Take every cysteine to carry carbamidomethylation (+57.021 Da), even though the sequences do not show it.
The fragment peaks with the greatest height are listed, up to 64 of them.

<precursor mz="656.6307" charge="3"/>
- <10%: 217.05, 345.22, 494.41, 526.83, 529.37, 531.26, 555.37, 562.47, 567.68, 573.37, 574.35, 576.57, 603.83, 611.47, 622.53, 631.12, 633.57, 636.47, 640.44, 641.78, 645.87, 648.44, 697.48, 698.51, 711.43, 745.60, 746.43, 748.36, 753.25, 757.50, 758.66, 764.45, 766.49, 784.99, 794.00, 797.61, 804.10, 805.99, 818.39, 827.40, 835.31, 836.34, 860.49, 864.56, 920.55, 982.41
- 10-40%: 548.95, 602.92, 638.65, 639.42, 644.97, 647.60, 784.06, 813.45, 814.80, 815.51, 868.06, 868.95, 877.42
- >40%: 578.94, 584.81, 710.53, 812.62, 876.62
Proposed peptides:
#1 SEQGFSQFHPYNNWAR	0.99
Monoisotopic mass: 1966.8711 Da
Mass error: -0.4 ppm
Cleavages seen: 7 of 15
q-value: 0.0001
Neutral mass: 1966.870 Da
Peaks accounted for: {"b2": 217.05, "b3": 345.22, "b5-H2O": 531.26, "b10 2+": 573.37, "y14 3+": 584.81, "y9 2+": 602.92, "y11 2+": 710.53, "b7": 764.45, "y12 2+": 784.06, "y13 2+": 812.62, "y14 2+": 876.62, "y7": 920.55}

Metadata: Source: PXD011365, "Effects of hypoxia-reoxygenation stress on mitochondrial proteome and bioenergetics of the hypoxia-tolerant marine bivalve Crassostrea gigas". The sample was taken from Magallana gigas. Conditions of this sample: material: gill mitochondria; extract: phosphoprotein-enriched mitochondrial proteins. Digestion enzyme: trypsin. Fragment tolerance: 0.5 m/z.